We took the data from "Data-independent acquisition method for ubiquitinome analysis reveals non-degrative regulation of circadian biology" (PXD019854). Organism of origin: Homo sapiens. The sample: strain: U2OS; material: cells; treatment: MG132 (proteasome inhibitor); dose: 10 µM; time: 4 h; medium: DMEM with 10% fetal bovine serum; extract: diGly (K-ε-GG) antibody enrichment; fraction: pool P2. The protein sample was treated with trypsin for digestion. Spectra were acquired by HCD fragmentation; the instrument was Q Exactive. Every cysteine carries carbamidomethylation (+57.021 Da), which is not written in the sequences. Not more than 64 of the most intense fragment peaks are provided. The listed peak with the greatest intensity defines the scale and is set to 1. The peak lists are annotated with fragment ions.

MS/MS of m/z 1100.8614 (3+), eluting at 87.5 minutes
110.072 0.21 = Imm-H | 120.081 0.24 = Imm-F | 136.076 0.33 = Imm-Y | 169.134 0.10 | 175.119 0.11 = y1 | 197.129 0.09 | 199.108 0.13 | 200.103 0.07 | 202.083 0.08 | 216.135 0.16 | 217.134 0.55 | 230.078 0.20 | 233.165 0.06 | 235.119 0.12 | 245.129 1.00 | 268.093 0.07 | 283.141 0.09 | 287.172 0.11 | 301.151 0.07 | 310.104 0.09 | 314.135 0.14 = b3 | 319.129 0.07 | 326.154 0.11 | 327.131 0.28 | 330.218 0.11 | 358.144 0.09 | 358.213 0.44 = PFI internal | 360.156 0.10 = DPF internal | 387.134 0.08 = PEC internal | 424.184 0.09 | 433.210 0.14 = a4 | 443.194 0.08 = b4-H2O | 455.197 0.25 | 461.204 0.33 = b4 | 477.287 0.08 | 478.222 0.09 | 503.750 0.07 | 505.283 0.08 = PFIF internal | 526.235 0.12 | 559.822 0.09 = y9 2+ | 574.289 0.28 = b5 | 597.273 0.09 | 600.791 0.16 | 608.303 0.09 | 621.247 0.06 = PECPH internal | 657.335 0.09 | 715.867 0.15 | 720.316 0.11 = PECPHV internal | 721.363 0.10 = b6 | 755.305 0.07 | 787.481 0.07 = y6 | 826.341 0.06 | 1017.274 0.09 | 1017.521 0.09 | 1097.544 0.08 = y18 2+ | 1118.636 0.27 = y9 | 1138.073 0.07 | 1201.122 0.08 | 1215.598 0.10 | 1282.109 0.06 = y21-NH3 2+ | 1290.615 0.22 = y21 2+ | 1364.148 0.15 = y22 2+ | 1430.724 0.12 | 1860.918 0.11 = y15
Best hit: TDPFIFPECPHVYFCGNTPSFGSK(+114.04)IIR
Reliability: probable, 90%
Next best: none in contention
Elemental formula: C151H218N38O42S2 | Calculated mass: 3299.5532 Da | Precursor error: +2.8 ppm | Bonds covered: 9 of 26 | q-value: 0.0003 | Order not fixed by the main ion series: T1-P3, P7-C9, P10-V12, Y13-T18, P19-F21, G22-I26